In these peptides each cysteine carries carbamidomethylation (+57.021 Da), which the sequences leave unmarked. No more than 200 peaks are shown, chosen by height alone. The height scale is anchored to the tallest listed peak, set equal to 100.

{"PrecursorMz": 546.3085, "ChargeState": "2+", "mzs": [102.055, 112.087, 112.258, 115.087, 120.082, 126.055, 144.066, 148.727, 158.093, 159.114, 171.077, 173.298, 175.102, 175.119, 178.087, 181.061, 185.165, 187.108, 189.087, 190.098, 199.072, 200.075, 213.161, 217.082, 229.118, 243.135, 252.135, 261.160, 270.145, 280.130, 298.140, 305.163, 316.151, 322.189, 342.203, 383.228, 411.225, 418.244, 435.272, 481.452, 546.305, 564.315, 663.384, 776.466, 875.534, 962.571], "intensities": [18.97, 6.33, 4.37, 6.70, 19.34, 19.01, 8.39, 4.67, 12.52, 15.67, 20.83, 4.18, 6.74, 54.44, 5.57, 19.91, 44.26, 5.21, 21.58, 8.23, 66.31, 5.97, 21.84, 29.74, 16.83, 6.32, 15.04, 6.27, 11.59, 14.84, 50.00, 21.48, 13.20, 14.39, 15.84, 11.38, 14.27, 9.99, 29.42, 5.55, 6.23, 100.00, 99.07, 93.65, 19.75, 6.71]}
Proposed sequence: ESVLVELFR, tentative, 50%; else ESVIVELFR, tentative, 50%
I/L variants: identical fragment masses.
Peaks accounted for for the first candidate: y1 at 175.12, y2 at 322.19, y3 at 435.27, y4 at 564.32, y5 at 663.38, y6 at 776.47, y7 at 875.53, y8 at 962.57, b2 at 217.08, b3 at 316.15, y1-NH3 at 158.09, y2-NH3 at 305.16, y3-NH3 at 418.24, y4-H2O at 546.31, b2-H2O at 199.07, b3-H2O at 298.14, b4-H2O at 411.23, a1 at 102.06, a2 at 189.09, int. SV-CO at 159.11, int. VL-CO at 185.17, int. SV at 187.11, int. VL at 213.16, int. VE at 229.12, int. EL at 243.14, int. LF at 261.16, int. LVE at 342.20, Imm-R-NH3 at 112.09, Imm-F at 120.08, b2-H2O iso1 at 200.08

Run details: In terms of species, the sample is from Cupriavidus necator H16. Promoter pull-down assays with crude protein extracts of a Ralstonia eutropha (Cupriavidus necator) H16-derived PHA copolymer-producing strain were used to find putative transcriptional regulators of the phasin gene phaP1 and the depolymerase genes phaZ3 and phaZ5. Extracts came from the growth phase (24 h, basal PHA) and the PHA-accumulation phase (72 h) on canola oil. Digestion enzyme: trypsin. Recorded on Q Exactive HF. Note that fragments of known charge are reported as if singly charged.